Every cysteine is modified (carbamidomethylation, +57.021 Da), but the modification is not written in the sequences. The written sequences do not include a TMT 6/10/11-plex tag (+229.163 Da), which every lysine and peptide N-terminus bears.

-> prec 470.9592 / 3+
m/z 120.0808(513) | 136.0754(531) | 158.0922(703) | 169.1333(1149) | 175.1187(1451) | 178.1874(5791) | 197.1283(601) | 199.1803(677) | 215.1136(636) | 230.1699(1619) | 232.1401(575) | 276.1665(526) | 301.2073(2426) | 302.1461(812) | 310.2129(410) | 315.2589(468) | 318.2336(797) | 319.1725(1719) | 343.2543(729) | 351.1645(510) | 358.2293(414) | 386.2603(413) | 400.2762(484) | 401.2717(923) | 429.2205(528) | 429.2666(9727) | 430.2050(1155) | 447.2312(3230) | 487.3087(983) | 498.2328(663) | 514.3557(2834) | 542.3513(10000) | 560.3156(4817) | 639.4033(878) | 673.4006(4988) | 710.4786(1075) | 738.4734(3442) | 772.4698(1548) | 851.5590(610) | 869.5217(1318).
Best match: AQLPVLLQSGR, 0.99
Modified residues: only the fixed ones
Molecular formula: C60[13C]4H112N17[15N]O17
Monoisotopic mass: 1409.8557 Da
Matched intensity: 81%
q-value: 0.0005
From protein: Collagen alpha-1(XXI) chain (COL21A1, Q96P44)
Location: 803-813
Species: Homo sapiens
Stretches of unproven order: none
Explained peaks: 542.35 b(3), 429.27 b(2), 673.40 y(6), 560.32 y(5), 738.47 b(5), 447.23 y(4), 514.36 a(3), 301.21 b(1), 319.17 y(3), 230.17 cleaved tag, 772.47 y(7), 175.12 y(1), 869.52 y(8), 430.21 y(4)-17, 169.13 internal PV-28, 710.48 a(5), 401.27 a(2), 639.40 b(4), 302.15 y(3)-17, 158.09 y(1)-17, 215.11 y(2)-17, 851.56 b(6), 197.13 internal PV, 232.14 y(2), 429.22 y(4)-18, 310.21 internal LPV

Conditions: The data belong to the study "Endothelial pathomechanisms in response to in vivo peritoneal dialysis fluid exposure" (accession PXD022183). Derived from Homo sapiens. The protease here was trypsin. Instrument: Q Exactive, HCD.